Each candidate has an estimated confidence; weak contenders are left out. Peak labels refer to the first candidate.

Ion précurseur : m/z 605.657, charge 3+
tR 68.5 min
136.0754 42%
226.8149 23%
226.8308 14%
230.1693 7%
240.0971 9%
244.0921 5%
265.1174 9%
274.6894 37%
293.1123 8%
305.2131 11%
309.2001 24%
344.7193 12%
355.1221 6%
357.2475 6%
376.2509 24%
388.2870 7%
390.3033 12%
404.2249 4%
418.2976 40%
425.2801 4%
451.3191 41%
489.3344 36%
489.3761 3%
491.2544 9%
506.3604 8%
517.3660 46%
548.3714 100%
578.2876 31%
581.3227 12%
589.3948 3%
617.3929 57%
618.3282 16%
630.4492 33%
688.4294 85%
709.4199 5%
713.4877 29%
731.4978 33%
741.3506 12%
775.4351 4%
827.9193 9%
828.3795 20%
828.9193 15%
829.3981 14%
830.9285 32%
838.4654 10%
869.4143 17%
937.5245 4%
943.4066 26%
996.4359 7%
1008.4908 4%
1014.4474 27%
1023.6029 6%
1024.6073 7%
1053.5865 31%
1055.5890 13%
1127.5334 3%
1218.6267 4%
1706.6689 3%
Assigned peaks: y3 +TQR = 404.2249, y4 +S = 491.2544, y5 +S = 578.2876, y6 +Y = 741.3506, y7 +S = 828.3795, y8 +D = 943.4066, y9 +A = 1014.4474, y10 +I = 1127.5334, b1 +[TMTpro]-A = 376.2509, b2 +L = 489.3344, b3 +Q = 617.3929, b4 +A = 688.4294, y9-H2O = 996.4359, a3 = 589.3948, imm. Y = 136.0754, tag ion = 305.2131
Putative peptide: [TMTpro]-ALQAIADSYSSTQR
Certainty: secure
Modifications: a TMTpro tag on the N-terminus
Calculated monoisotopic mass: 1813.9495 Da
Cleavages seen: 11 of 13
Species: Bdellovibrio bacteriovorus
Measured neutral mass: 1813.949 Da

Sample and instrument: Sample from Bdellovibrio bacteriovorus HD100. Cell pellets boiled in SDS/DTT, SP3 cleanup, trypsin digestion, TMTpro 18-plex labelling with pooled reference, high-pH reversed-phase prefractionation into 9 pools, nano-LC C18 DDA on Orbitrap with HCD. Recorded for this sample: strain: HD100 and K-12 MG1655; material: cell pellet; genotype: wild type; medium: Ca/HEPES buffer. Peptides were produced with trypsin as the protease. The experiment used Orbitrap Fusion Lumos as its mass spectrometer.